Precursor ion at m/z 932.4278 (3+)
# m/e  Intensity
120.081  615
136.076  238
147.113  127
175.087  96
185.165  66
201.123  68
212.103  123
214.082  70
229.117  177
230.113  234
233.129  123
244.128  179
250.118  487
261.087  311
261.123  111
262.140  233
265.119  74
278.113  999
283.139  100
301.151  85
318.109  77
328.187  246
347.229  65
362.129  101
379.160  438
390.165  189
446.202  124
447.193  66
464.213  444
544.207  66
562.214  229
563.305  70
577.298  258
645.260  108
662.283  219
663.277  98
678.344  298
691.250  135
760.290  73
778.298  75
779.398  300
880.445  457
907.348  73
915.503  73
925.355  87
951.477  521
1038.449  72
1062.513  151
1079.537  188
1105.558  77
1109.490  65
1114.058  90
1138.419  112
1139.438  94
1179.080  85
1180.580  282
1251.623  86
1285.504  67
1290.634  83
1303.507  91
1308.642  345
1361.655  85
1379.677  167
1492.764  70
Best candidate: NYTPYEGDESFLAGATQATTTLW[Oxidation]DK
Certainty: very likely, 90%
PTMs: oxidation on W23
Chemical formula: C124H179N29O45
Precursor error: +0.2 ppm
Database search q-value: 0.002
Annotation: b2 278.113, imm. F 120.081, y8 951.477, a2 250.118, y7 880.445, y3 464.213, b3 379.160, y12 1308.642, b2-NH3 261.087, y6 779.398, y5 678.344, y10 1180.580, y4 577.298, imm. Y 136.076, int TQ 230.113, y2 262.140, int PYEGD 562.214, int PYE 390.165, y9 1079.537, y2-H2O 244.128, y13 1379.677, y9-NH3 1062.513, y1 147.113, y3-H2O 446.202, int TQ-H2O 212.103, int PY-CO 233.129, int PY 261.123, int ATQ-H2O 283.139, b11 1303.507, y11 1251.623, y13-H2O 1361.655, int ATQ 301.151, y12-H2O 1290.634, int W[Oxidation]D 318.109, int YT 265.119, y14 1492.764, b11-H2O 1285.504

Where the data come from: Digestion: trypsin. Acquisition: HCD on Q Exactive.